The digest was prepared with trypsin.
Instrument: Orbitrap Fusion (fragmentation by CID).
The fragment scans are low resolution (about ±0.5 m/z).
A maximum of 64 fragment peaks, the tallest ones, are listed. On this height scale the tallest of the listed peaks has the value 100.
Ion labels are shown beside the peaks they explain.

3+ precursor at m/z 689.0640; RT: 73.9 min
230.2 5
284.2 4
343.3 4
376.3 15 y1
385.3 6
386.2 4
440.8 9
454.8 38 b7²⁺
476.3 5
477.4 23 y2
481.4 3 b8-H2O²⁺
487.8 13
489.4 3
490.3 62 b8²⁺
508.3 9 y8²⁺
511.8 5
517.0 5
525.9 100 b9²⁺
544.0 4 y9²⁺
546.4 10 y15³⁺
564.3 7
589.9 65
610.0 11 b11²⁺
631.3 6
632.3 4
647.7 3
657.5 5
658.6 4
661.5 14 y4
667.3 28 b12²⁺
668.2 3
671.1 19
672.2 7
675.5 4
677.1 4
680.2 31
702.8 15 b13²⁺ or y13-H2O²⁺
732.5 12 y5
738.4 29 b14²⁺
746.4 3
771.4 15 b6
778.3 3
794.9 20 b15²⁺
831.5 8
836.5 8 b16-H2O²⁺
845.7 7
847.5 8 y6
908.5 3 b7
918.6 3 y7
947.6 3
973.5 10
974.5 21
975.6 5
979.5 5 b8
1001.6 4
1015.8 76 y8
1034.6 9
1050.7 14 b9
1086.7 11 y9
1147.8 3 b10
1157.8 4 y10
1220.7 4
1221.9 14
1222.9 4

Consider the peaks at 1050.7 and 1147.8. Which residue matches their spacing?
The residue matching the gap of 97.1 is proline (P), residue mass 97.1.

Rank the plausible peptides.
* (tmt)-QALTGAHAAPADAALTK(tmt) (0.99)

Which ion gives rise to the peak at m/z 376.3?
m/z 376.3 is assigned as y1, that is, the last residue (K), charge 1+.

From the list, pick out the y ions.
y1, y2, y4, y5, y6, y7, y8, y9, y10 and y15.

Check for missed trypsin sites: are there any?
No site was missed.

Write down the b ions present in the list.
b6, b7, b8, b9, b10, b11, b12, b14 and b15.